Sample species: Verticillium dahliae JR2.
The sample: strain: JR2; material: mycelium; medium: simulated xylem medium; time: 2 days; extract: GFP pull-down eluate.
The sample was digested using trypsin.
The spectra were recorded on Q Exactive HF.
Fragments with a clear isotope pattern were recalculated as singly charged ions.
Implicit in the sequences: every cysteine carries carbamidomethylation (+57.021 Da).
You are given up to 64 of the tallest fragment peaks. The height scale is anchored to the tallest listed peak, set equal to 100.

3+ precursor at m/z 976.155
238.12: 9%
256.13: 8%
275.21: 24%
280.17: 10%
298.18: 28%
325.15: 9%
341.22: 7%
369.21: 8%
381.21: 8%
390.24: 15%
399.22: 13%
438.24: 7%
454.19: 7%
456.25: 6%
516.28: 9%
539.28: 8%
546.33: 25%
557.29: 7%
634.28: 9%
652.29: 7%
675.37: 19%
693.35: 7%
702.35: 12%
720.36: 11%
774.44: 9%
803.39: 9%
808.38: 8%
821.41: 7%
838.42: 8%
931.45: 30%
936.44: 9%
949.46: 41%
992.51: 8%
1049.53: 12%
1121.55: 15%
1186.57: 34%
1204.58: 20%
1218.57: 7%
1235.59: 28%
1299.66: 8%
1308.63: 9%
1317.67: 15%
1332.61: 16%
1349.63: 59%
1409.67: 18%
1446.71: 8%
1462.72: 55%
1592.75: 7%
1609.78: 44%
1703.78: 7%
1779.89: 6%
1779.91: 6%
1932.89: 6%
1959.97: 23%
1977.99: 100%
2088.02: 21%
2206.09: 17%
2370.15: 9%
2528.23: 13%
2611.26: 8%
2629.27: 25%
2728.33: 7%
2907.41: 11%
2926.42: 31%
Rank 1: TPVTGTYTQPTGLFINNEW[Dioxidation]VEGVDKK
Match probability: 75%
Alternative assignments: PTVTGTYTQPTGLFINNEW[Dioxidation]VEGVDKK [15%]
Ions assigned (best match):
238.12: 9% = PTG-H2O internal
256.13: 8% = PTG internal
275.21: 24% = y2
280.17: 10% = b3-H2O
298.18: 28% = b3
325.15: 9% = ?
341.22: 7% = ?
369.21: 8% = PTGL internal
381.21: 8% = b4-H2O
390.24: 15% = y3
399.22: 13% = b4
438.24: 7% = b5-H2O
454.19: 7% = ?
456.25: 6% = b5
516.28: 9% = PTGLF internal
539.28: 8% = b6-H2O
546.33: 25% = y5
557.29: 7% = b6
634.28: 9% = ?
652.29: 7% = ?
675.37: 19% = y6
693.35: 7% = ?
702.35: 12% = b7-H2O
720.36: 11% = b7
774.44: 9% = y7
803.39: 9% = b8-H2O
808.38: 8% = ?
821.41: 7% = b8
838.42: 8% = ?
931.45: 30% = b9-H2O
936.44: 9% = ?
949.46: 41% = b9
992.51: 8% = y8
1049.53: 12% = ?
1121.55: 15% = y9
1186.57: 34% = b12-H2O
1204.58: 20% = b12
1218.57: 7% = y10-NH3
1235.59: 28% = y10
1299.66: 8% = b13-H2O
1308.63: 9% = ?
1317.67: 15% = b13
1332.61: 16% = y11-NH3
1349.63: 59% = y11
1409.67: 18% = ?
1446.71: 8% = b14-H2O
1462.72: 55% = y12
1592.75: 7% = y13-NH3
1609.78: 44% = y13
1703.78: 7% = ?
1779.89: 6% = y15
1779.91: 6% = ?
1932.89: 6% = ?
1959.97: 23% = y17-H2O
1977.99: 100% = y17
2088.02: 21% = y18-H2O
2206.09: 17% = ?
2370.15: 9% = y20
2528.23: 13% = y22
2611.26: 8% = y23-H2O
2629.27: 25% = y23
2728.33: 7% = y24
2907.41: 11% = ?
2926.42: 31% = ?